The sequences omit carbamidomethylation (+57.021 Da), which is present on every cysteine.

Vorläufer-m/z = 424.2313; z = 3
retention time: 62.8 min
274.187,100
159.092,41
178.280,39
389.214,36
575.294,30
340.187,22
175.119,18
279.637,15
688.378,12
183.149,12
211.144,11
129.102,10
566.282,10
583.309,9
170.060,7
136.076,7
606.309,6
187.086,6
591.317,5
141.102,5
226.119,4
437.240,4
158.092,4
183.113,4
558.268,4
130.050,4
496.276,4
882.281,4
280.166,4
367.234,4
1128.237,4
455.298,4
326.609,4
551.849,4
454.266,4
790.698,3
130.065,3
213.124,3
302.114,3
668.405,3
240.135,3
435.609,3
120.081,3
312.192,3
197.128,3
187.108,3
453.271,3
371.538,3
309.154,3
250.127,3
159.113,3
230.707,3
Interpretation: DKPLELWDVR
Probability correct: 0.99
Modified residues: none
Share of listed intensity explained: 67%
Backbone bonds with an ion: 6 of 9
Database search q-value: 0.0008
Protein: WD repeat-containing protein 11 (WDR11, Q9BZH6)
Residues: 589-598
Species: Homo sapiens
Measured neutral mass: 1269.672 Da
Order not fixed by the main ion series: D1-L4
Fragment assignments:
- 175.119: y1
- 274.187: y2
- 389.214: y3
- 575.294: y4
- 688.378: y5
- 454.266: b4
- 583.309: b5
- 158.092: y1-NH3
- 558.268: y4-NH3
- 279.637: y4-NH3²⁺
- 226.119: b2-H2O
- 437.240: b4-NH3
- 566.282: b5-NH3
- 340.187: b6-NH3²⁺
- 183.149: internal PL-CO
- 211.144: internal PL
- 302.114: internal WD
- 453.271: internal PLEL
- 159.092: imm(W)

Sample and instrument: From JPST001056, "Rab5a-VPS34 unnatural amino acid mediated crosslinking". Sample: Homo sapiens. The study maps where GTP-bound Rab5a binds the human VPS34 lipid kinase complex II, using a Rab5a mutant carrying the crosslinking unnatural amino acid BrCO6K at position 84. Purified VPS34 alone or complex II was incubated with Rab5a-GTP-BrCO6K. The crosslinked gel band near 126 kDa from each reaction was analysed by LC-MS/MS to identify crosslinked residues. Sample conditions: material: SDS-PAGE gel band of crosslinked product (~126 kDa); treatment: crosslinking with Rab5a(Q79L)-GTP carrying BrCO6K at position 84; crosslinking partner: VPS34 complex II. Digestion: trypsin. The instrument was Orbitrap Fusion Lumos.